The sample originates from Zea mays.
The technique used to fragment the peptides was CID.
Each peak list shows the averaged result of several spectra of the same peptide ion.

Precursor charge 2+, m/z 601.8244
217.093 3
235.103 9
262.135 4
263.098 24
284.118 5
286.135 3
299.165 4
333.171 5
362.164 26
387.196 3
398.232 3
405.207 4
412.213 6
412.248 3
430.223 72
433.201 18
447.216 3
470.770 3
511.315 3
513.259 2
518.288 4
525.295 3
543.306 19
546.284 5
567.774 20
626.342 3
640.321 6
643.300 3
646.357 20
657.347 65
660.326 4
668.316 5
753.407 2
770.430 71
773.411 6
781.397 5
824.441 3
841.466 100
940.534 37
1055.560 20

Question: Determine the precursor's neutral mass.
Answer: 1201.634 Da, the result of (m/z minus 1.00728) times 2.

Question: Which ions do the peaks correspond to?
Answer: 262.135 -> y2; 333.171 -> y3; 430.223 -> y4; 543.306 -> y5; 657.347 -> y6; 770.430 -> y7; 841.466 -> y8; 940.534 -> y9; 470.770 -> y9^2; 1055.560 -> y10; 263.098 -> b2; 362.164 -> b3; 433.201 -> b4; 546.284 -> b5; 660.326 -> b6; 773.411 -> b7; 412.213 -> y4-H2O; 525.295 -> y5-H2O; 640.321 -> y6-NH3; 753.407 -> y7-NH3; 824.441 -> y8-NH3; 643.300 -> b6-NH3; 235.103 -> a2; 405.207 -> a4; 518.288 -> a5; 284.118 -> PAD internal; 286.135 -> DVA internal; 299.165 -> AIN internal; 398.232 -> VAIN internal; 412.248 -> AINL internal

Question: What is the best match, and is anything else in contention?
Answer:
* FDVAINLPADK (very strong)

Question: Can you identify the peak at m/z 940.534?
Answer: The peak at m/z 940.534 is the ion y9, which here means the last 9 residues (VAINLPADK), charge 1+.

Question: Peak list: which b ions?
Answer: b2, b3, b4, b5, b6 and b7.